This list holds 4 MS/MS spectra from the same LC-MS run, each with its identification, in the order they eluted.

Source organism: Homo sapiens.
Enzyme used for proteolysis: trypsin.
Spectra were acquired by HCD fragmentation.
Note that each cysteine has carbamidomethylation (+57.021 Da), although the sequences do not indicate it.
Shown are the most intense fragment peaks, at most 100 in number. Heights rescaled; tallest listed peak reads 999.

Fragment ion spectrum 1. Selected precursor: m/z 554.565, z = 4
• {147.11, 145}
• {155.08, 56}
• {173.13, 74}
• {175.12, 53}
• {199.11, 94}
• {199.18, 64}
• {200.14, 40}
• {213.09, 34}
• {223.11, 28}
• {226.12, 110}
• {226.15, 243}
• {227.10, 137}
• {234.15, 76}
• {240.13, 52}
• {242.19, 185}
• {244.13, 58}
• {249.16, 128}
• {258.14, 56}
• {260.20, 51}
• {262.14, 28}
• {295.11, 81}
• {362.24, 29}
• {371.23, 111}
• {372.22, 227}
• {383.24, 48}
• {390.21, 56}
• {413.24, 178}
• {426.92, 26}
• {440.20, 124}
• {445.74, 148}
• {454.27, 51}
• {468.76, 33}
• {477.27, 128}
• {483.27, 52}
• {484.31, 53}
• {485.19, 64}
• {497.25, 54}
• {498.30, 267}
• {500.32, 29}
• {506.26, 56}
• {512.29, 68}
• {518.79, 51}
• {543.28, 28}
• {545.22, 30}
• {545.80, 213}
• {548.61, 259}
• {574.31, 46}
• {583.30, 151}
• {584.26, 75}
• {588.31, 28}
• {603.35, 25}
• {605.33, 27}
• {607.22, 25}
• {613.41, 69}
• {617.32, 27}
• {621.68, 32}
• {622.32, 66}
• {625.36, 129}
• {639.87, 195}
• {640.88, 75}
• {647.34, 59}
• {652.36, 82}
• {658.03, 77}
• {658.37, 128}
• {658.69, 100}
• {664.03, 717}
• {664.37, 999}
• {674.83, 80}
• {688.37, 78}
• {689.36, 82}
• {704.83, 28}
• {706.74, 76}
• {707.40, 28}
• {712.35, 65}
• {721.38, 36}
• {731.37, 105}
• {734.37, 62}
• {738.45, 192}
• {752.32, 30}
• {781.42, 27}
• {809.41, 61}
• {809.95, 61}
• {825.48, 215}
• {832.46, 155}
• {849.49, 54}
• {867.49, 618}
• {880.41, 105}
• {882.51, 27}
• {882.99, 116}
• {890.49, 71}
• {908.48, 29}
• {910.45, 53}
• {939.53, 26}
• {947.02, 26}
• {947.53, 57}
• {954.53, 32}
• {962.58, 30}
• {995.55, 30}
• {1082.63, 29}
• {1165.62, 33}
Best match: PKPEEEVKPVKEPDIKPQK, 0.99
Protein match: BRO1 domain-containing protein BROX (BROX, Q5VW32) | Location: 386-404
Annotated peaks: 147.11 -> y1+, 226.15 -> b2+, 258.14 -> y2-NH3+, 372.22 -> y3+, 413.24 -> y7++, 426.92 -> y11+++, 454.27 -> int. EVKP, 468.76 -> y8-H2O++, 485.19 -> int. PEEE, 500.32 -> y4+, 584.26 -> int. PEEEV, 613.41 -> y5+, 639.87 -> y11++, 664.03 -> y17+++, 664.37 -> y17+++ isotope, 706.74 -> y18+++, 712.35 -> int. PEEEVK, 809.41 -> b7+, 825.48 -> y7+, 882.51 -> y15++, 947.02 -> y16++, 947.53 -> y16++ isotope, 954.53 -> y8+, 995.55 -> y17++, 1082.63 -> y9+

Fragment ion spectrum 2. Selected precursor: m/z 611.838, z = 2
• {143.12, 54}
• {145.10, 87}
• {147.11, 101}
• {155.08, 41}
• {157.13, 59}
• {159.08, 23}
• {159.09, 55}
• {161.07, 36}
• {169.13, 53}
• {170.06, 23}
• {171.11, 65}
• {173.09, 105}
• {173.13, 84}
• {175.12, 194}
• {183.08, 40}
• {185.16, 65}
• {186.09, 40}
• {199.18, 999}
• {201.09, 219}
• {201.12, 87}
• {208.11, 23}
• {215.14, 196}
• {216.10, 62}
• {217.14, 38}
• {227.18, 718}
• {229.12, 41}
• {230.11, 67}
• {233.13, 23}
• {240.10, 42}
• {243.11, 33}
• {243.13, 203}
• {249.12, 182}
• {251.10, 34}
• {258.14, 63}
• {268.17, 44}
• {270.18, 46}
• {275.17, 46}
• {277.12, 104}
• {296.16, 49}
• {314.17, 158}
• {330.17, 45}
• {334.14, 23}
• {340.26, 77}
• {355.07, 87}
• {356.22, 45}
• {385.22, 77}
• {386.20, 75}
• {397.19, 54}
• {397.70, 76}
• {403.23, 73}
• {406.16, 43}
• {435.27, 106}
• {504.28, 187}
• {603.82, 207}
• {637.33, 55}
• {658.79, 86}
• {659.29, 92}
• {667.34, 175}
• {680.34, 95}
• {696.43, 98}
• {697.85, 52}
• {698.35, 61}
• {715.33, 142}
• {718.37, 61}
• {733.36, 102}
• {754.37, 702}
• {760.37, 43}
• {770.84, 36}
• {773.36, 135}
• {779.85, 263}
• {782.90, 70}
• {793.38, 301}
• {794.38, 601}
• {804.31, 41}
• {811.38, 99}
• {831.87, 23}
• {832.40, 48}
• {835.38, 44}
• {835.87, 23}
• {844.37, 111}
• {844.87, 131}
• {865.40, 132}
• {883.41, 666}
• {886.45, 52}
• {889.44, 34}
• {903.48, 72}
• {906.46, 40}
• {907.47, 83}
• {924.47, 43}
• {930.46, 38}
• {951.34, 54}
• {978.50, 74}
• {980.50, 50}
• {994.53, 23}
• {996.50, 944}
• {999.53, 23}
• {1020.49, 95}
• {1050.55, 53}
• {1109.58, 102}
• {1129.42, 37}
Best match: LLLESYTQQK, 0.99
Protein match: Coiled-coil domain-containing protein 112 (CCDC112, Q8NEF3) | Location: 316-325
Annotated peaks: 147.11 -> y1+, 199.18 -> a2+, 215.14 -> int. LE-CO, 227.18 -> b2+, 230.11 -> int. TQ, 243.13 -> int. LE, 251.10 -> int. SY, 258.14 -> y2-NH3+, 275.17 -> y2+, 330.17 -> int. LES, 340.26 -> b3+, 356.22 -> int. LLE, 385.22 -> y3-H2O+, 386.20 -> y3-NH3+, 403.23 -> y3+, 504.28 -> y4+, 667.34 -> y5+, 754.37 -> y6+, 865.40 -> y7-H2O+, 883.41 -> y7+, 996.50 -> y8+, 1109.58 -> y9+

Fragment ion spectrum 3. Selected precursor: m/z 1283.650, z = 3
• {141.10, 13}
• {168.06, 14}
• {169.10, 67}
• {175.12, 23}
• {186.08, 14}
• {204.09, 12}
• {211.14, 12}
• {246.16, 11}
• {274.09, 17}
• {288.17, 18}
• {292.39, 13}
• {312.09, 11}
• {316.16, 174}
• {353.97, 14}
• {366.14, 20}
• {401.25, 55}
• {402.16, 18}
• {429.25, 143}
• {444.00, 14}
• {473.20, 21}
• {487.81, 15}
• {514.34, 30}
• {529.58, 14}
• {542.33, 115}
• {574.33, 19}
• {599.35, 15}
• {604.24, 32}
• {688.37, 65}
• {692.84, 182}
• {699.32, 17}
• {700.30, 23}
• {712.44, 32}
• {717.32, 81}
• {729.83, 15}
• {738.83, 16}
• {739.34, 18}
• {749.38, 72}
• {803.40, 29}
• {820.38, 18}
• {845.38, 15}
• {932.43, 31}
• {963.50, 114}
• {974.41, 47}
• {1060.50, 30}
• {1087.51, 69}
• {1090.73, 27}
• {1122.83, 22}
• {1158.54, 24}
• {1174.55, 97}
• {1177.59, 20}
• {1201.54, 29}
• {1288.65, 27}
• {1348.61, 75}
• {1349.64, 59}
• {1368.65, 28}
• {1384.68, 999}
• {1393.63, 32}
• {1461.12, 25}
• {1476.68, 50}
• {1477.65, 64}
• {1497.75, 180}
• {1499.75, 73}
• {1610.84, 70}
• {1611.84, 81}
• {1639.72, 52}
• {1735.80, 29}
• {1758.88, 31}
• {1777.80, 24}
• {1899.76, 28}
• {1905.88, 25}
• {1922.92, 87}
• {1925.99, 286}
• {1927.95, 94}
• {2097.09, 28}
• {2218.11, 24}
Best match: NSEAAMLQELNFGAYLGLPAFLLPLNQEDNTNLAR isolated at M+1, 0.90
Protein match: Protein arginine N-methyltransferase 5 (PRMT5, O14744) | Location: 102-136
Annotated peaks: 141.10 -> int. PA-CO, 169.10 -> int. PA, 175.12 -> y1+, 211.14 -> int. LP, 246.16 -> y2+, 316.16 -> int. PAF, 402.16 -> b4+, 429.25 -> int. LPAF, 473.20 -> b5+, 542.33 -> int. PAFLL, 574.33 -> y5+, 604.24 -> b6+, 688.37 -> y6+, 692.84 -> y12++, 699.32 -> b7-H2O+, 700.30 -> b7-NH3+, 717.32 -> b7+, 749.38 -> y13++, 803.40 -> y7+, 845.38 -> b8+, 932.43 -> y8+, 963.50 -> y17++, 974.41 -> b9+, 1060.50 -> y9+, 1087.51 -> b10+, 1174.55 -> y10+, 1201.54 -> b11+, 1348.61 -> b12+, 1384.68 -> y12+, 1476.68 -> b14+, 1497.75 -> y13+, 1610.84 -> y14+, 1611.84 -> y14+ isotope, 1639.72 -> b15+, 1735.80 -> b16-NH3+, 1905.88 -> b18-NH3+, 1922.92 -> b18+, 1925.99 -> y17+

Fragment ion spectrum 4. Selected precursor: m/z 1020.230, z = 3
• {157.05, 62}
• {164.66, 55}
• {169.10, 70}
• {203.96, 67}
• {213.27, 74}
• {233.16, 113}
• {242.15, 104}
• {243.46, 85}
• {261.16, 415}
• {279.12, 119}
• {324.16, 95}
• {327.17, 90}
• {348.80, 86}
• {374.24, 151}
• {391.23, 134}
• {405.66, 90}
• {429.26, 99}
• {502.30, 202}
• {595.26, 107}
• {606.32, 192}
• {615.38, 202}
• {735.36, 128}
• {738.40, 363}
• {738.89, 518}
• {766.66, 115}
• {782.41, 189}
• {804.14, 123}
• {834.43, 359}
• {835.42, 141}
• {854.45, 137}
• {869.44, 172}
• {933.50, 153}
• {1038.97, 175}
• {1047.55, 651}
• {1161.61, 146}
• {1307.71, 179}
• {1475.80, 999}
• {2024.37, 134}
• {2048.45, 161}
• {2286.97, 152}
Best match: FLLQLVSPAAILDNSPAFLNVVETNPFK isolated at M+1, 0.90
Protein match: Spindle assembly abnormal protein 6 homolog (SASS6, Q6UVJ0) | Location: 105-132
Annotated peaks: 169.10 -> int. PA, 233.16 -> a2+, 242.15 -> int. LQ, 261.16 -> b2+, 374.24 -> b3+, 391.23 -> y3+, 502.30 -> b4+, 606.32 -> y5+, 615.38 -> b5+, 735.36 -> y6+, 738.40 -> y13++, 834.43 -> y7+, 933.50 -> y8+, 1047.55 -> y9+, 1307.71 -> y11+, 1475.80 -> y13+